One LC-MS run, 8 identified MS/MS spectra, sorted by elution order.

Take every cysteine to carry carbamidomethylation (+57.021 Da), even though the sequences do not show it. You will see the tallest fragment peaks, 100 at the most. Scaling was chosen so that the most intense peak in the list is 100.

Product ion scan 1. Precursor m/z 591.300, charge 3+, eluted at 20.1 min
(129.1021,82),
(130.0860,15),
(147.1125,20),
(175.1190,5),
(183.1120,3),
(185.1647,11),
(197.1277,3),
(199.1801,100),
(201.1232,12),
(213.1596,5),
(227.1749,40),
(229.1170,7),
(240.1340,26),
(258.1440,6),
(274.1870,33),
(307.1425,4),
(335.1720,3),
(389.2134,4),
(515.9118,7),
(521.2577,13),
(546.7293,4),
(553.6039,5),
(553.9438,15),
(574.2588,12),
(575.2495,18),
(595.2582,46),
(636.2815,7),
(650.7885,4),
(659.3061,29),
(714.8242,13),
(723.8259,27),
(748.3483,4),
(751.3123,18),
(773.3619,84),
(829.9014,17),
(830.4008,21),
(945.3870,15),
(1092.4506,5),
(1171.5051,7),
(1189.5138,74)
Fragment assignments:
ion	m/z
y1 +K	147.1125
y5	521.2577
y6 +D	636.2815
y7 +D	751.3123
y9 +GH	945.3870
y10 +F	1092.4506
y10^2	546.7293
y11 +P	1189.5138
y11^2	595.2582
y12^2 +K	659.3061
y13^2 +E	723.8259
y14^2 +V	773.3619
y14^3	515.9118
y15^2 +I	829.9014
y15^3	553.6039
b2 +II	227.1749
y1-H2O	129.1021
y1-NH3	130.0860
y2-H2O	258.1440
y11-H2O	1171.5051
y12-NH3^2	650.7885
y13-H2O^2	714.8242
a2	199.1801
int. IV-CO	185.1647
int. VE-CO	201.1232
int. IV	213.1596
int. VE	229.1170
y15^2+i	830.4008
Possible peptides:
1. IIVEKPFGHDDASSEK, 99%
Modifications: none
Formula: C78H122N20O27
Residues the ladder does not order: G8-H9, A12-E15

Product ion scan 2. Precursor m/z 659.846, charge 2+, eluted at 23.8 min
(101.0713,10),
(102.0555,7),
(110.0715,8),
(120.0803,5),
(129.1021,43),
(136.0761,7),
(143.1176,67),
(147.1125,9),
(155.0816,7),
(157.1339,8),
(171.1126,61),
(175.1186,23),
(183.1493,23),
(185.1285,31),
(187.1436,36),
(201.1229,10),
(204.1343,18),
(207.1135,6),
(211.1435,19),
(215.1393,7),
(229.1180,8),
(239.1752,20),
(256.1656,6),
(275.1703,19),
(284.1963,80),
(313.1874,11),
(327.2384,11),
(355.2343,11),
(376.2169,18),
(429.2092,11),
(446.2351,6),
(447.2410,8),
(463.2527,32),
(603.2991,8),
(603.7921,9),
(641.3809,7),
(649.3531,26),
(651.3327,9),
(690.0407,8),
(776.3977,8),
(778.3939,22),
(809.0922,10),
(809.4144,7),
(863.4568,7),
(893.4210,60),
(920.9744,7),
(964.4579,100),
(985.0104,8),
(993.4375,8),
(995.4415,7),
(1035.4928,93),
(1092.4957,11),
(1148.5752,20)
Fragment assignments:
ion	m/z
y1 +K	147.1125
y2 +G	204.1343
y3 +A	275.1703
y4 +T	376.2169
y5 +S	463.2527
y7 +SV	649.3531
y8 +E	778.3939
y9 +D	893.4210
y10 +A	964.4579
y11 +A	1035.4928
y12 +L	1148.5752
b2 +GI	171.1126
b3 +L	284.1963
b4 +A	355.2343
y1-H2O	129.1021
a2	143.1176
a4	327.2384
precursor-NH3^2	651.3327
int. LA-CO	157.1339
int. LA	185.1285
int. LAA	256.1656
Imm-E	102.0555
Possible peptides:
1. GILAADESVSTAGK, 99%
Modifications: none
Formula: C55H95N15O22
Residues the ladder does not order: G1-I2, S8-V9

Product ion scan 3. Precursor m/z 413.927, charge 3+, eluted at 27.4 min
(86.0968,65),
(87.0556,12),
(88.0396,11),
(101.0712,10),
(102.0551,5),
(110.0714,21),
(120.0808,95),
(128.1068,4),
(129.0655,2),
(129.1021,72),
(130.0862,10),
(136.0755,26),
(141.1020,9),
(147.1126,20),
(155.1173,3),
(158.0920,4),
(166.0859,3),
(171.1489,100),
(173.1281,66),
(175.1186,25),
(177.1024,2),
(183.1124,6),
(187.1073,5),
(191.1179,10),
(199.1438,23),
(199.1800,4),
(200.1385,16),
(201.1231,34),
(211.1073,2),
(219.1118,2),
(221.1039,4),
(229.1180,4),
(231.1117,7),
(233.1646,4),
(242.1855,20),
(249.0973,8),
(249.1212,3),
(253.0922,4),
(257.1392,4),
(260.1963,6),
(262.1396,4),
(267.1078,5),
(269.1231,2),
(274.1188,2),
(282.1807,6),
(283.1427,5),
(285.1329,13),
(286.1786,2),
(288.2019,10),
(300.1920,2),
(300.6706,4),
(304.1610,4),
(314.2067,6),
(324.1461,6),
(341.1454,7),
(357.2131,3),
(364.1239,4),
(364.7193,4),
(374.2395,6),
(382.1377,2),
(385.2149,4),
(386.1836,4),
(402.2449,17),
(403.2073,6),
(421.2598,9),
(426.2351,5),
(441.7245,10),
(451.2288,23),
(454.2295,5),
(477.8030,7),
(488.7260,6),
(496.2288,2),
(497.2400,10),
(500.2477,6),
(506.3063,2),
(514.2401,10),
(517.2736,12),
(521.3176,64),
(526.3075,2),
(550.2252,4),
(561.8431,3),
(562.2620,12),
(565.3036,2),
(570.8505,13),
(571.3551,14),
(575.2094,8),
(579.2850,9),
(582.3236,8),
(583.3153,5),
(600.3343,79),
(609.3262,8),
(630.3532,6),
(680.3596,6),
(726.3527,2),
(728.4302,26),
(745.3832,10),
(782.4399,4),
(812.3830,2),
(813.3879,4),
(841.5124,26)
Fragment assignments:
ion	m/z
y1 +K	147.1126
y2 +L	260.1963
y3 +N	374.2395
y5 +PE	600.3343
y5^2	300.6706
y6 +K	728.4302
y6^2	364.7193
y7 +L	841.5124
y7^2	421.2598
y8^2 +I	477.8030
y9^2 +S	521.3176
y10^2 +V	570.8505
b2 +VV	199.1438
b3 +S	286.1786
y1-H2O	129.1021
y1-NH3	130.0862
y2-H2O	242.1855
y3-NH3	357.2131
y5-H2O	582.3236
y10-H2O^2	561.8431
a2	171.1489
int. VSI-H2O	282.1807
int. VSI	300.1920
int. SIL	314.2067
int. PEN	341.1454
int. PENL	454.2295
Imm-L/I	86.0968
Imm-N	87.0556
Imm-E	102.0551
y10^2+i	571.3551
Possible peptides:
1. VVSILKPENLK, 99%
Modifications: none
Formula: C57H102N14O16
Residues the ladder does not order: P7-E8

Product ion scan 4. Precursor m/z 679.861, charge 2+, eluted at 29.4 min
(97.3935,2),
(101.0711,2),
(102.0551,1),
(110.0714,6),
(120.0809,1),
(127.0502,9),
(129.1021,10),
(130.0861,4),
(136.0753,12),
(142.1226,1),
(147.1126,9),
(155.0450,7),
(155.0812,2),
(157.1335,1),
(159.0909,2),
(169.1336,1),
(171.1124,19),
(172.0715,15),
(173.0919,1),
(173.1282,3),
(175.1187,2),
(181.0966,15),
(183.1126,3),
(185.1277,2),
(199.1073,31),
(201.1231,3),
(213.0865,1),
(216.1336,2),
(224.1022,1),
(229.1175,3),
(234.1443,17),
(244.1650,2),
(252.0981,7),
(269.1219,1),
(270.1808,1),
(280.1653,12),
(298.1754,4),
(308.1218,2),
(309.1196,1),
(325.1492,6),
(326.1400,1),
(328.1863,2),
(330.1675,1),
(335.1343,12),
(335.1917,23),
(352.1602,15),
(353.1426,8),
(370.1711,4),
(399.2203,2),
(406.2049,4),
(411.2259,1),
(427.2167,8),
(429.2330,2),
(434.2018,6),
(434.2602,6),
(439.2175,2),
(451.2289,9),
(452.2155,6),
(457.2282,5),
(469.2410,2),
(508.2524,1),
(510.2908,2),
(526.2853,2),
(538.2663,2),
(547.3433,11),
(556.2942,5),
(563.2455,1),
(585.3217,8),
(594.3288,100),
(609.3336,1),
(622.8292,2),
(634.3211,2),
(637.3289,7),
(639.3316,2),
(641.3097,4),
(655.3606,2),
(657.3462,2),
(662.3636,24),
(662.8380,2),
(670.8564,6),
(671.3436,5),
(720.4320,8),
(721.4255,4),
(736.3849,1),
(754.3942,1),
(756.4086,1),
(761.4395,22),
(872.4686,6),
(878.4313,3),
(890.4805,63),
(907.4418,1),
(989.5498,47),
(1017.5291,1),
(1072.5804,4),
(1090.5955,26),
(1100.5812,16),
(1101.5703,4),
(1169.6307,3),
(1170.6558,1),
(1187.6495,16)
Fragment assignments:
ion	m/z
y1 +K	147.1126
y2 +S	234.1443
y3 +T	335.1917
y4 +V	434.2602
y5 +L	547.3433
y7 +VD	761.4395
y8 +E	890.4805
y9 +V	989.5498
y10 +T	1090.5955
y11 +P	1187.6495
y11^2	594.3288
b2 +GN	172.0715
b3 +P	269.1219
b4 +T	370.1711
b5 +V	469.2410
y1-H2O	129.1021
y1-NH3	130.0861
y2-H2O	216.1336
y8-H2O	872.4686
y10-H2O	1072.5804
y11-H2O	1169.6307
y11-H2O^2	585.3217
b2-NH3	155.0450
b3-NH3	252.0981
b4-H2O	352.1602
b4-NH3	353.1426
b5-H2O	451.2289
b5-NH3	452.2155
b9-H2O	907.4418
precursor-H2O^2	670.8564
precursor-NH3^2	671.3436
int. PT-CO	171.1124
int. TV-CO	173.1282
int. PT-H2O	181.0966
int. TV-H2O	183.1126
int. PT	199.1073
int. TV	201.1231
int. VE	229.1175
int. PTV-H2O	280.1653
int. PTV	298.1754
int. VEV	328.1863
int. TVE	330.1675
int. PTVE	427.2167
int. TVEV	429.2330
int. EVDL	457.2282
int. PTVEV	526.2853
int. PTVEVD	641.3097
Imm-E	102.0551
Possible peptides:
1. GNPTVEVDLVTSK, 99%
Modifications: none
Formula: C58H99N15O22
Residues the ladder does not order: G1-N2, V7-D8

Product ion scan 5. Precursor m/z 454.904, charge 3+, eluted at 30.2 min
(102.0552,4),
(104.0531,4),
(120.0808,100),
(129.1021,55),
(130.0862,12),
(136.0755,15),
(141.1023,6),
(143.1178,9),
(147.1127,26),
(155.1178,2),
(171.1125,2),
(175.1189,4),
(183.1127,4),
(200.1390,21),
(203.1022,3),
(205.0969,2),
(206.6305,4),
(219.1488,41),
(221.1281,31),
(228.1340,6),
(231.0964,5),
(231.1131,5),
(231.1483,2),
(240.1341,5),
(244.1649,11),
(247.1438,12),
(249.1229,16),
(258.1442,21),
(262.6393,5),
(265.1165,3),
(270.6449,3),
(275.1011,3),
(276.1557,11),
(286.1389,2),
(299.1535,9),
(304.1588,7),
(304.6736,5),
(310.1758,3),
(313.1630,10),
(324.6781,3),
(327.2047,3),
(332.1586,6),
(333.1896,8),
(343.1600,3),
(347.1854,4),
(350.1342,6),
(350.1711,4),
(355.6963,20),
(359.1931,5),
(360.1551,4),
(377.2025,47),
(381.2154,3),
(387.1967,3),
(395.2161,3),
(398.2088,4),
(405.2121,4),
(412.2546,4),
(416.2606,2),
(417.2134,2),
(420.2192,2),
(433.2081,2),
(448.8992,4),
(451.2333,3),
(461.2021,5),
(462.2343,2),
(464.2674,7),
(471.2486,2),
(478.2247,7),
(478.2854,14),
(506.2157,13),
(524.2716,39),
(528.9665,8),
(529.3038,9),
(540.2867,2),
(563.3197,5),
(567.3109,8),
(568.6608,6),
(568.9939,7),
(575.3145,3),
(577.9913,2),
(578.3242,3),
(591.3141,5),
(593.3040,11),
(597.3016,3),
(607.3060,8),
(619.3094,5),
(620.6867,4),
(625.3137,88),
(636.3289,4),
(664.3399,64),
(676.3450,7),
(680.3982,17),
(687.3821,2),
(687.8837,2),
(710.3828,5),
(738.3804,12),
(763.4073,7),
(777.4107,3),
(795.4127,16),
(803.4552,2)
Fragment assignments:
ion	m/z
y1 +K	147.1127
y2 +E	276.1557
y3 +T	377.2025
y4 +F	524.2716
y4^2	262.6393
y5 +T	625.3137
y5^2	313.1630
b3 +FKE	405.2121
b6 +YGI	738.3804
b7^2 +T	420.2192
y1-H2O	129.1021
y1-NH3	130.0862
y2-H2O	258.1442
y3-H2O	359.1931
y5-H2O	607.3060
y5-H2O^2	304.1588
y7-H2O	777.4107
a6	710.3828
precursor-H2O^3	448.8992
int. GI-CO	143.1178
int. GI	171.1125
int. TE-CO	203.1022
int. TF-CO	221.1281
int. TE	231.0964
int. TF-H2O	231.1131
int. TF	249.1229
int. TFT-H2O	332.1586
int. EYG	350.1342
int. TFT	350.1711
Imm-E	102.0552
Imm-F	120.0808
Imm-Y	136.0755
Possible peptides:
1. FKEYGITFTEK, 99%
Modifications: none
Formula: C65H95N13O19
Residues the ladder does not order: F1-E3, Y4-I6
Looks chimeric with: FVADGVFR, charge 2, m/z 455.74; its peaks: y1 175.1189, b2 247.1438, b4 433.2081, y5 593.3040, y6 664.3399, y7 763.4073

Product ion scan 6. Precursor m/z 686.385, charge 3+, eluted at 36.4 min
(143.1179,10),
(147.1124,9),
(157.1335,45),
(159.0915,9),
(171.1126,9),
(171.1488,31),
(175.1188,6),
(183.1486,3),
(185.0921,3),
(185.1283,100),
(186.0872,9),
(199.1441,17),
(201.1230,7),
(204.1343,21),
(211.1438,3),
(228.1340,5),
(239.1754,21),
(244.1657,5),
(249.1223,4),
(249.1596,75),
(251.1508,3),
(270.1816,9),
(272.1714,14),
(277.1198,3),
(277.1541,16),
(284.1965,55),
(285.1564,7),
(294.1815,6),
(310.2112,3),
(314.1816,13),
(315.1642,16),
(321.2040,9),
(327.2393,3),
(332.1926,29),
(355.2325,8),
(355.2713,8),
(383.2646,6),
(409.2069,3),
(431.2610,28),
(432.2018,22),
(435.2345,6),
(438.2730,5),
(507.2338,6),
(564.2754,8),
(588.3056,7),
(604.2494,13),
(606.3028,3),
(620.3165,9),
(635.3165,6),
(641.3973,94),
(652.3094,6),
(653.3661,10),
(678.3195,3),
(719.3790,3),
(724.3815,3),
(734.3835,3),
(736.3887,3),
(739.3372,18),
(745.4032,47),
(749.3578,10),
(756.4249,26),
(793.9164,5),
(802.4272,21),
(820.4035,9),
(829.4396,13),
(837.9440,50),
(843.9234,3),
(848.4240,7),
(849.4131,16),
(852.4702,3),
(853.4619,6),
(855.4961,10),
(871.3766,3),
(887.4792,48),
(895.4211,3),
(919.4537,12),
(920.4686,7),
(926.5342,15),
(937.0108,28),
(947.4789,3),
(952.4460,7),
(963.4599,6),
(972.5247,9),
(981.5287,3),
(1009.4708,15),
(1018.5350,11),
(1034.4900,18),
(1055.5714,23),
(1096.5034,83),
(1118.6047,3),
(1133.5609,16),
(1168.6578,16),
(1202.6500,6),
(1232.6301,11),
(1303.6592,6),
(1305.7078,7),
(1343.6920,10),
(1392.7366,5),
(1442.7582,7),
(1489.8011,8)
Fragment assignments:
ion	m/z
y1 +K	147.1124
y2 +G	204.1343
y3 +Q	332.1926
y4 +V	431.2610
y6 +PI	641.3973
y6^2	321.2040
y7 +D	756.4249
y8 +V	855.4961
y9 +A	926.5342
y10 +E	1055.5714
y11 +L	1168.6578
y12 +H	1305.7078
y12^2	653.3661
y13 +S	1392.7366
y14 +P	1489.8011
y14^2	745.4032
y15^2 +N	802.4272
y16^2 +A	837.9440
y17^2 +V	887.4792
y18^2 +V	937.0108
y19^2 +A	972.5247
b2 +LA	185.1283
b3 +V	284.1965
b4 +V	383.2646
b12	1202.6500
y3-H2O	314.1816
y3-NH3	315.1642
y15-NH3^2	793.9164
a2	157.1335
a4	355.2713
int. AV-CO	143.1179
int. AV	171.1126
int. VV-CO	171.1488
int. PI-CO	183.1486
int. PS	185.0921
int. AN	186.0872
int. VV	199.1441
int. PI	211.1438
int. VQ	228.1340
int. HL	251.1508
int. AVV	270.1816
int. VAN	285.1564
int. PIV	310.2112
int. PSHL	435.2345
int. PIVQ	438.2730
int. PSHLE	564.2754
int. PSHLEA	635.3165
Possible peptides:
1. LAVVANPSHLEAVDPIVQGK, 99%
Modifications: none
Formula: C92H153N25O28
Residues the ladder does not order: P15-I16

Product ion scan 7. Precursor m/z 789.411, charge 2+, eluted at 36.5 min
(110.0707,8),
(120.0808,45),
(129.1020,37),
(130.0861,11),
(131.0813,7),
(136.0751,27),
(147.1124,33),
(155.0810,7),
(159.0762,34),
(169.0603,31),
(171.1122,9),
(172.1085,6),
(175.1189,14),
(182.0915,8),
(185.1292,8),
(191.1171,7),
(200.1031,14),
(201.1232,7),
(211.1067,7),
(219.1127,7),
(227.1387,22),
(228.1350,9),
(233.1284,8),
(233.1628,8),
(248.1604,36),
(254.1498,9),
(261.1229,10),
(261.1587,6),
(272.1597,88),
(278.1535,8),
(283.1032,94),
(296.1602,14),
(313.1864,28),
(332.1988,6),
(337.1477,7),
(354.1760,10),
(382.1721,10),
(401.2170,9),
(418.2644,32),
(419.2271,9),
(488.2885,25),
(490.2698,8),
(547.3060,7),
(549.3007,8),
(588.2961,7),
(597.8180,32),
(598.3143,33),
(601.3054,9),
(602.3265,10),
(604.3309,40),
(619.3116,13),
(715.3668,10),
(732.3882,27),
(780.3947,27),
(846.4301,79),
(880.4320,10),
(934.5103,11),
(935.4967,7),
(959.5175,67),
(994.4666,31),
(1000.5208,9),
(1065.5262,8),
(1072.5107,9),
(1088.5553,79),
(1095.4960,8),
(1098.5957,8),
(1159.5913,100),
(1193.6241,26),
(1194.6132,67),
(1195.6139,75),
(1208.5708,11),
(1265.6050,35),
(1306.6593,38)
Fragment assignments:
ion	m/z
y1 +K	147.1124
y2 +T	248.1604
y4 +GI	418.2644
y5 +E	547.3060
y6 +G	604.3309
y9 +INQ	959.5175
y10 +E	1088.5553
y11 +A	1159.5913
y12 +F	1306.6593
b2 +SA	159.0762
b3 +L	272.1597
b4 +F	419.2271
b5 +A	490.2698
b6 +E	619.3116
b7 +I	732.3882
b8 +N	846.4301
y1-H2O	129.1020
y1-NH3	130.0861
y7-NH3	715.3668
b3-H2O	254.1498
b4-H2O	401.2170
a2	131.0813
int. GI	171.1122
int. AL	185.1292
int. FA-CO	191.1171
int. FA	219.1127
int. IN	228.1350
int. LF-CO	233.1628
int. LF	261.1587
int. ALF	332.1988
Imm-F	120.0808
Possible peptides:
1. SALFAEINQGEGITK, 99%
Modifications: none
Formula: C69H112N18O24
Residues the ladder does not order: S1-A2, G12-I13

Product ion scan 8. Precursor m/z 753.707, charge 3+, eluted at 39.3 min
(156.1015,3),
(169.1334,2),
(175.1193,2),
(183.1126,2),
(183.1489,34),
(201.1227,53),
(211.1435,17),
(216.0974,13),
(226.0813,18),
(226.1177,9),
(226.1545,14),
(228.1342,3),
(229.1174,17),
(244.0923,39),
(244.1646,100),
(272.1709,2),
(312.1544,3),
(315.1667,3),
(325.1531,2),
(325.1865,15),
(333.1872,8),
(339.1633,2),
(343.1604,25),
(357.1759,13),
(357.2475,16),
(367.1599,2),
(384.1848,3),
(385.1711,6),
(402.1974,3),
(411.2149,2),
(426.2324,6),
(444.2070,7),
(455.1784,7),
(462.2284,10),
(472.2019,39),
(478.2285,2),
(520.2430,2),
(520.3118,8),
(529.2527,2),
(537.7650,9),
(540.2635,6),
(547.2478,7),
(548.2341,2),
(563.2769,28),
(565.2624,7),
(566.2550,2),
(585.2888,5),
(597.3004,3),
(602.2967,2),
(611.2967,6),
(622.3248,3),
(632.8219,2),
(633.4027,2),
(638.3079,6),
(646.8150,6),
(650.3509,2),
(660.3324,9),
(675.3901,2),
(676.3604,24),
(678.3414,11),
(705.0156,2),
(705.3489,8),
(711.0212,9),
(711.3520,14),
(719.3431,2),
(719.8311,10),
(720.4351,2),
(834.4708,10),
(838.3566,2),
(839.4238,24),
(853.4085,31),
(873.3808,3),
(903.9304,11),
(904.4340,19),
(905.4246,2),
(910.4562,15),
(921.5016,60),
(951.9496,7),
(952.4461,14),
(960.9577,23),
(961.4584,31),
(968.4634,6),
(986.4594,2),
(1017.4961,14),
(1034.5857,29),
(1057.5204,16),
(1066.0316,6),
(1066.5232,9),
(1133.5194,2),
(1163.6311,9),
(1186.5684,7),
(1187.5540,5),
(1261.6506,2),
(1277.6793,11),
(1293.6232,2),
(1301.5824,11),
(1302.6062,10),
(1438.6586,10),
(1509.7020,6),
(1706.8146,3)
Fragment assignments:
ion	m/z
y1 +R	175.1193
y3 +TG	333.1872
y4 +E	462.2284
y5 +T	563.2769
y6 +L	676.3604
y7 +Y	839.4238
y8 +A	910.4562
y9 +F	1057.5204
y10 +E	1186.5684
y11 +D	1301.5824
y12 +H	1438.6586
y12^2	719.8311
y13 +A	1509.7020
y15^2 +PV	853.4085
y16^2 +T	903.9304
y17^2 +N	960.9577
y18^2 +L	1017.4961
y19^2 +P	1066.0316
y19^3	711.0212
b3 +GAP	226.1177
y7-H2O^2	411.2149
y17-H2O^2	951.9496
y17-NH3^2	952.4461
int. PLN	325.1865
int. PLNT	426.2324
y19^3+i	711.3520
y16^2+i	904.4340
y17^2+i	961.4584
Possible peptides:
1. GAPLNTPVAHDEFAYLTETGR, 99%
Modifications: none
Formula: C100H151N27O33
Residues the ladder does not order: G1-A2, P7-V8, T19-G20
Looks chimeric with: DINEISNSIYIPK, charge 2, m/z 753.40; its peaks: b2 229.1174, y2 244.1646, b3 343.1604, y3 357.2475, b4 472.2019, y4 520.3118, b5 585.2888, y7 834.4708, y8 921.5016, y9 1034.5857, y10 1163.6311

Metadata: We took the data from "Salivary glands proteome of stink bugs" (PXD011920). Sample details: material: salivary glands (mature females); extract: soluble protein, trypsin digest. Proteins were cut into peptides with trypsin. Mass spectrometer: Q Exactive Plus.